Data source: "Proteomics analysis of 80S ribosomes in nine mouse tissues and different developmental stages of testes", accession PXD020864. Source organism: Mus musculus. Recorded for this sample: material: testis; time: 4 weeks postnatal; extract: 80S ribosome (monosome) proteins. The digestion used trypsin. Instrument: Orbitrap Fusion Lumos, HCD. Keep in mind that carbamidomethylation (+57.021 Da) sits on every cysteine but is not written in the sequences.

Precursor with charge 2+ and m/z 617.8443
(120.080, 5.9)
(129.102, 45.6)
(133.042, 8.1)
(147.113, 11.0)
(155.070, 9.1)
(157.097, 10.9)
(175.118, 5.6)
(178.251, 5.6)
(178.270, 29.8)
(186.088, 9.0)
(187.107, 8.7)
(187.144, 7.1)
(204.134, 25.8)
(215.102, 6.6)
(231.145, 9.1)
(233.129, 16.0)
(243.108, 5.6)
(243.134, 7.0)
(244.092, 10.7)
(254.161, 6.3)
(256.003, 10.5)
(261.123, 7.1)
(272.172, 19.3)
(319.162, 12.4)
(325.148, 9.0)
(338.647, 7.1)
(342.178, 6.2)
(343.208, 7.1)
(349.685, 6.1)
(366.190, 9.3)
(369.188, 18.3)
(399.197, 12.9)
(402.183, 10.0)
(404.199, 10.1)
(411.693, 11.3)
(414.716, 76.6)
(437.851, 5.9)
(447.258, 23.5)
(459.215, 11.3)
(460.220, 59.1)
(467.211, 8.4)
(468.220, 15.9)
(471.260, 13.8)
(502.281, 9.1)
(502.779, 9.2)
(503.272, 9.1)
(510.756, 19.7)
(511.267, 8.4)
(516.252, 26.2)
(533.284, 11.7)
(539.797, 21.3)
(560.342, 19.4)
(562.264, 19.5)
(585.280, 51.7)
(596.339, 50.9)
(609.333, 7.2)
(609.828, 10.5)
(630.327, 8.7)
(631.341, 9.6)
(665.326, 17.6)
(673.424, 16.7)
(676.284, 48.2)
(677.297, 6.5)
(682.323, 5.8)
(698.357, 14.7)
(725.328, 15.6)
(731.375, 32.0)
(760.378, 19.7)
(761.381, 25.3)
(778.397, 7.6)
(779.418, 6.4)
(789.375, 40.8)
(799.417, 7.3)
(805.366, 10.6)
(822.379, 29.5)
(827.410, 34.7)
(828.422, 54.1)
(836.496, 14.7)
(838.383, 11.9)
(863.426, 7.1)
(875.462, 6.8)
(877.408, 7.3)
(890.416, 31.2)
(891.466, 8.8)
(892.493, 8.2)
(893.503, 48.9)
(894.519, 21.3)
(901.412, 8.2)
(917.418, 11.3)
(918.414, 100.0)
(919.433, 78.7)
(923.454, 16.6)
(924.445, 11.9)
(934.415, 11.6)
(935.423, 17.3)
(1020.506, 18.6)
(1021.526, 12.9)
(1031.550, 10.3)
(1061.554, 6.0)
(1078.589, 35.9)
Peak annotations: y1 at 147.113, y2 at 204.134, y3 at 319.162, y4 at 447.258, y5 at 560.342, y6 at 673.424, y7 at 836.496, y8 at 893.503, y10 at 1078.589, y10^2+ at 539.797, b1 at 157.097, b3 at 342.178, b4 at 399.197, b5 at 562.264, b9 at 1031.550, y2-NH3 at 187.107, y9-H2O^2+ at 502.281, y9-NH3^2+ at 502.779, y10-NH3 at 1061.554, b3-NH3 at 325.148, a1 at 129.102, precursor-NH3^2+ at 609.333, internal GQG at 243.108
Candidate: [Carbamyl]-IGQGYLIKDGK (prob. 90%)
Mods: carbamylation on the N-terminus; Chemical formula: C55H91N15O17; Calculated monoisotopic mass: 1233.6717 Da; Protein match: Large ribosomal subunit protein uL3 (Rpl3, P27659)